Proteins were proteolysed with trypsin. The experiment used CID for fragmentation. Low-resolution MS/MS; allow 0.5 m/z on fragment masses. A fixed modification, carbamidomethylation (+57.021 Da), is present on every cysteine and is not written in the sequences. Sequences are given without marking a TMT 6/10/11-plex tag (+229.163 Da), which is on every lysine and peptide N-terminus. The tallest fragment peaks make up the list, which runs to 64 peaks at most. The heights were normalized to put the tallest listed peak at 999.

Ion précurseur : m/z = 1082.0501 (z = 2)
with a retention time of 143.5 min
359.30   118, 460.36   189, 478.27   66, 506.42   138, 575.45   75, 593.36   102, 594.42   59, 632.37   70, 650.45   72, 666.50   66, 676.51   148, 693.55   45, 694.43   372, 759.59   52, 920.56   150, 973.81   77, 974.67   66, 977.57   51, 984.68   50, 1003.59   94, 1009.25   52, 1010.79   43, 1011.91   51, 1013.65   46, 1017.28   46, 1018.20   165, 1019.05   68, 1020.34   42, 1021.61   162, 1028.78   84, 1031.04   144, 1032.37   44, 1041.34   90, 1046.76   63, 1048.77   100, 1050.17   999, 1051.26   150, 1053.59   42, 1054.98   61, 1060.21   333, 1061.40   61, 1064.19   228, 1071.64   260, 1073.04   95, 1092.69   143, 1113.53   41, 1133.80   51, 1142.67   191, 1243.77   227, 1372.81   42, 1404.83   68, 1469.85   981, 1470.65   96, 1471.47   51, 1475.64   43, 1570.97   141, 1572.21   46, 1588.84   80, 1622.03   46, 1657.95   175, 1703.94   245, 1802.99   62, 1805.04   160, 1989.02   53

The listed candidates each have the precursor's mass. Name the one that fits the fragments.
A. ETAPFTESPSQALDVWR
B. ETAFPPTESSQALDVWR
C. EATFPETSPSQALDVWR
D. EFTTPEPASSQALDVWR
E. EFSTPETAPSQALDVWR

E fits best. Matched b and y fragment ions: 15 for A, 15 for B, 15 for C, 16 for D and 25 for E.

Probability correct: 99%
Ions assigned: y13 at 1469.85, b4 at 694.43, y9 at 1071.64, b14 at 1703.94, y11 at 1243.77, y10 at 1142.67, y3 at 460.36, y15 at 1657.95, b7 at 1021.61, y16 at 1805.04, b6 at 920.56, b4-H2O at 676.51, b8 at 1092.69, y14 at 1570.97, b2 at 506.42, b1 at 359.30, b3 at 593.36, y13 isotope at 1470.65, prec-H2O^2 at 1073.04, b7-H2O at 1003.59, b13 at 1588.84, b11 at 1404.83, a4 at 666.50, a2 at 478.27, b15 at 1802.99, b16 at 1989.02, y6 at 759.59, y9-H2O at 1053.59, y12 at 1372.81